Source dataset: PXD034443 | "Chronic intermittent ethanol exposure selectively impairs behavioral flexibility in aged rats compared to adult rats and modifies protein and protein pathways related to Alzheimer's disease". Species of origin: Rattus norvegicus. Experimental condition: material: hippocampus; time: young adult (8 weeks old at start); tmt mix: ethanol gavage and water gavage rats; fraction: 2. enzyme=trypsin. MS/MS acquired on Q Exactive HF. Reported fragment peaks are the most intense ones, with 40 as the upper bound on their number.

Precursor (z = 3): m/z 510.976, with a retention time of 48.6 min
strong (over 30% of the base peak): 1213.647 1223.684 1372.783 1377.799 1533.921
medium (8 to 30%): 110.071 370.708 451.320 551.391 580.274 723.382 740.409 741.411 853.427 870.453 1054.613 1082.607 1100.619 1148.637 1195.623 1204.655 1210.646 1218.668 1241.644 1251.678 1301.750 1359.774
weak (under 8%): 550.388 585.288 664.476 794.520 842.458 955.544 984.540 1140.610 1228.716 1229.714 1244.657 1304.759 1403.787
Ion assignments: {"451.320": "y1", "550.388": "y2"}
Possible peptides:
#1 [TMTpro]-RYDEIVK[TMTpro] [very likely]
Molecular formula: C57[13C]14H117N13[15N]4O19
Bond coverage: 2 of 6